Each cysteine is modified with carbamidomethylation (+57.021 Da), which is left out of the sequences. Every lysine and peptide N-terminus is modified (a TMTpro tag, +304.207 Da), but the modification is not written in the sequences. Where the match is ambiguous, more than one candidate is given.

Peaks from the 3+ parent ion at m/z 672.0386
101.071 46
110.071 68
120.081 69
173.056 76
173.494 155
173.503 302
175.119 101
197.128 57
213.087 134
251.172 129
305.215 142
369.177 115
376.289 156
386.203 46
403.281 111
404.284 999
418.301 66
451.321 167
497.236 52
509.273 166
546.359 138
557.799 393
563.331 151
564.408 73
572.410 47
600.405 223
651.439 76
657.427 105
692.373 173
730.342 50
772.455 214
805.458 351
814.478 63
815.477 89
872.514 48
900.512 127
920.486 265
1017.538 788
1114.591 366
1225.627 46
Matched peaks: [(175.119, "y1"), (563.331, "y4"), (692.373, "y5"), (805.458, "y6"), (920.486, "y7"), (1017.538, "y8"), (509.273, "y8++"), (1114.591, "y9"), (557.799, "y9++"), (404.284, "b1"), (600.405, "b3"), (657.427, "b4"), (772.455, "b5"), (900.512, "b6"), (1225.627, "y10-NH3"), (376.289, "a1"), (572.410, "a3"), (872.514, "a6"), (173.056, "internal GD"), (197.128, "internal PV"), (213.087, "internal PD"), (369.177, "internal PVGD"), (497.236, "internal PVGDQ"), (730.342, "internal PDIEFQ"), (101.071, "imm Q"), (120.081, "imm F"), (305.215, "intact tag")]
Candidate: VPVGDQPPDIEFQIR, probability 0.99
Monoisotopic mass: 2013.0856 Da | Mass error: +4.2 ppm | Protein: Dynamin-1 (Dnm1, P39053) | Protein positions: 143-157 | Protein's organism: Mus musculus | Observed mass: 2013.094 Da | Residues whose order the peaks leave open: P2-V3, F12-I14

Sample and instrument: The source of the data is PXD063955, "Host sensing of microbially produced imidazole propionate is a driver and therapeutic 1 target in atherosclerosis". Sample organism: Mus musculus. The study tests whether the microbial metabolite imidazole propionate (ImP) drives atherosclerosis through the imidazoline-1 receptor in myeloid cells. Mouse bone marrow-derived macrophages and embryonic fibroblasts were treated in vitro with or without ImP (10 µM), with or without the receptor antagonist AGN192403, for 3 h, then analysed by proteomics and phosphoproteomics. Protease for the digest: trypsin. Tandem mass spectra were obtained on Orbitrap Fusion by means of HCD fragmentation.